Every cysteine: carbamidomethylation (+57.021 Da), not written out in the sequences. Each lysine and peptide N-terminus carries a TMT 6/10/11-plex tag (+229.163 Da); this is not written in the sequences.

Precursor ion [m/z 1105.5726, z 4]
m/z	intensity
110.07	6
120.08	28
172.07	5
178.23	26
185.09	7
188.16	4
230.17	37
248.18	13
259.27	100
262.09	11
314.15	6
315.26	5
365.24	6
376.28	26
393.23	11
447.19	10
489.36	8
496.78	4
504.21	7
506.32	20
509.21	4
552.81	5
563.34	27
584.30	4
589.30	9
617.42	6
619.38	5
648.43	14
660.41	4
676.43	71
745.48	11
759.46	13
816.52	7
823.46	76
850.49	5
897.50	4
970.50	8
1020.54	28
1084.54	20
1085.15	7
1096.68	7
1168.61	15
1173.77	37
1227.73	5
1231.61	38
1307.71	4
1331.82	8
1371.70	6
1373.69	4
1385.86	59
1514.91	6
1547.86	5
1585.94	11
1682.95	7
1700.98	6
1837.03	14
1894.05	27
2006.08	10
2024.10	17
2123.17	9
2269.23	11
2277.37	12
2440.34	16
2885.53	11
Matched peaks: {"H immonium": 110.07, "F immonium": 120.08, "int. PS": 185.09, "tag ion": 230.17, "int. M(+15.99)N": 262.09, "a1+": 365.24, "y1+": 376.28, "b1+": 393.23, "int. PSFD": 447.19, "y2+": 489.36, "int. PSFDG": 504.21, "b2+": 506.32, "b3+": 563.34, "y3+": 617.42, "a4+": 648.43, "b4+": 676.43, "y4+": 745.48, "b5-CH4SO+": 759.46, "y5+": 816.52, "b5+": 823.46, "y11++": 850.49, "int. PDKAQQ": 897.50, "b6+": 970.50, "b7-CH4SO+": 1020.54, "b7+": 1084.54, "y6+": 1173.77, "b8+": 1231.61, "b10-CH4SO+": 1371.70, "y8+": 1385.86, "y9+": 1514.91, "y10+": 1585.94, "y11-NH3+": 1682.95, "y12+": 1837.03, "y13+": 1894.05, "y14-NH3+": 2006.08, "y16+": 2269.23, "y22+": 2885.53}
Interpretation: YIGIM(+15.99)M(+15.99)NFFGVPSFDGIFVEGHNAEPDKAQQIK [confident, 99%]
Chemical formula: C194[13C]12H311N44[15N]3O56S2; Monoisotopic mass: 4418.2688 Da; Share of listed intensity explained: 69%; Cleavages seen: 22 of 32; Protein match: FMN-dependent NADH:quinone oxidoreductase 2 (azoR2, O32224); Position in protein: 165-197; Species: Bacillus subtilis

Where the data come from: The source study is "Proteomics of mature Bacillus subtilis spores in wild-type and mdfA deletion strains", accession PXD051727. Source organism: Bacillus subtilis PY79. The sample: strain: PY79; material: mature spores; extract: high pH reversed-phase peptide fraction; fraction: 6. Protein cleavage by trypsin. Note that the instrument was Orbitrap Fusion.